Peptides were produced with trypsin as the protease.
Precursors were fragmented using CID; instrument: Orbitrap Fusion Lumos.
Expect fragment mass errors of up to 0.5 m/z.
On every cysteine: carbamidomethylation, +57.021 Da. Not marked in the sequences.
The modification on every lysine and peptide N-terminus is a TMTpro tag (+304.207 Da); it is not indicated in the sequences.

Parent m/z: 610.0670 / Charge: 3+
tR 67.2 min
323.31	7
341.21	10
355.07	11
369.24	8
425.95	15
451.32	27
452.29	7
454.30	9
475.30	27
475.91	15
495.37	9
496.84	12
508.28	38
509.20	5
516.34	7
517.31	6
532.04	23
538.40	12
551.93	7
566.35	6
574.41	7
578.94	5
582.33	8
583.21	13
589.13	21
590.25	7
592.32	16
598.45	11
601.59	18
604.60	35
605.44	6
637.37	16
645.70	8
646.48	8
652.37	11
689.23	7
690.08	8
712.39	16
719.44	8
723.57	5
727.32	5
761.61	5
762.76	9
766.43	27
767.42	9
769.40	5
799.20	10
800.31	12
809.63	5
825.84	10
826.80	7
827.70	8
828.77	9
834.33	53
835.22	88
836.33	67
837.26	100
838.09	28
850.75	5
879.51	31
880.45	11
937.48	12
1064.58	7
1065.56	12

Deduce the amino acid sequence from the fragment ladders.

The precursor's neutral mass is 1827.179 Da, given m/z 610.0670 and charge 3+.

Take water plus a proton (19.018) as the start and read the y series from the C-terminus:
y1 451.32: +432.30 = K(+304.21)
y2 538.40: +87.08 = S
y3 652.37: +113.97 = N
y4 766.43: +114.06 = N
y5 879.51: +113.08 = L/I
Beyond the last y ion, up to the whole peptide (MH+): 948.68 = an unassigned stretch

That gives [gap 948.68]LNNSK; these steps do not settle the rest. Each L may be isoleucine.

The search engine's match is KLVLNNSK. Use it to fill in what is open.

- (+304.21)-K(+304.21)LV: calculated 948.662, observed 948.68
The peptide's calculated mass is 1827.176 Da.

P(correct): 0.99
Explained peaks:
879.51,y5
451.32,y1
766.43,y4
475.30,b3++
532.04,b4++
589.13,b5++
425.95,b2++
538.40,y2
880.45,y5 isotope
652.37,y3
767.42,y4 isotope
369.24,b1++
452.29,y1 isotope
850.75,b2